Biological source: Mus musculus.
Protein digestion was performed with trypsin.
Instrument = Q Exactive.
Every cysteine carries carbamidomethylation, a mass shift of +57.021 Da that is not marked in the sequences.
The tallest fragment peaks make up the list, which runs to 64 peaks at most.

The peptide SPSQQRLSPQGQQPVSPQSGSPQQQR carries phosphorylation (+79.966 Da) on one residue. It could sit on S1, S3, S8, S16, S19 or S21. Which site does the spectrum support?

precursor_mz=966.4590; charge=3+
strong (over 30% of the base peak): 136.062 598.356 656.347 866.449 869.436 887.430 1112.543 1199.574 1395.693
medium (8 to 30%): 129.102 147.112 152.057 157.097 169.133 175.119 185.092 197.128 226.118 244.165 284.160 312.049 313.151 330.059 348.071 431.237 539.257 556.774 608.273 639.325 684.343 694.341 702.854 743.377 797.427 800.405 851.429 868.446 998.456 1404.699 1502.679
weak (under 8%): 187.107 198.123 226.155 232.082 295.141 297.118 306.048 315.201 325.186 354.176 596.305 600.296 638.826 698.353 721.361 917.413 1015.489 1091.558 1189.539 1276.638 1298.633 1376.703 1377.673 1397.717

Modified at S8: SPSQQRLS[+79.9663]PQGQQPVSPQSGSPQQQR. Looking at b6 at 684.343 and b7 at 797.427, the match is with S8, not with S3. The ion evidence from b2 at 185.092, b6 at 684.343 and b7 at 797.427 matches a modified S8 and not a modification on S1. Looking at y11 at 1199.574, y13 at 1395.693 and b13 at 1502.679, the match is with S8, not with S16.

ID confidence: highly likely
Fragment ions:
m/z 1112.543: y10
m/z 1199.574: y11
m/z 1395.693: y13
m/z 887.430: y8
m/z 866.449: b8-H3PO4
m/z 656.347: y5
m/z 869.436: y8-H2O
m/z 800.405: y7
m/z 226.118: internal PQ
m/z 684.343: b6
m/z 169.133: internal PV-CO
m/z 175.119: y1
m/z 702.854: b13-H3PO4(2+)
m/z 185.092: b2
m/z 556.774: y10(2+)
m/z 284.160: internal PVS
m/z 1404.699: b13-H3PO4
m/z 197.128: internal PV
m/z 797.427: b7
m/z 539.257: internal PQGQQ
m/z 313.151: internal PSQ
m/z 743.377: y6
m/z 639.325: y5-NH3
m/z 1502.679: b13
m/z 431.237: y3
m/z 157.097: a2
m/z 998.456: y9-NH3
m/z 1091.558: b10-H3PO4
m/z 638.826: b12-H3PO4(2+)
m/z 600.296: y11(2+)
m/z 1276.638: b12-H3PO4
m/z 1015.489: y9
m/z 698.353: y13(2+)
m/z 1298.633: y12
m/z 1189.539: b10
m/z 325.186: internal QPV
m/z 354.176: internal QQP
m/z 295.141: internal PSQ-H2O
m/z 187.107: internal VS
m/z 198.123: internal PQ-CO
m/z 596.305: internal PVSPQS
m/z 1377.673: y13-H2O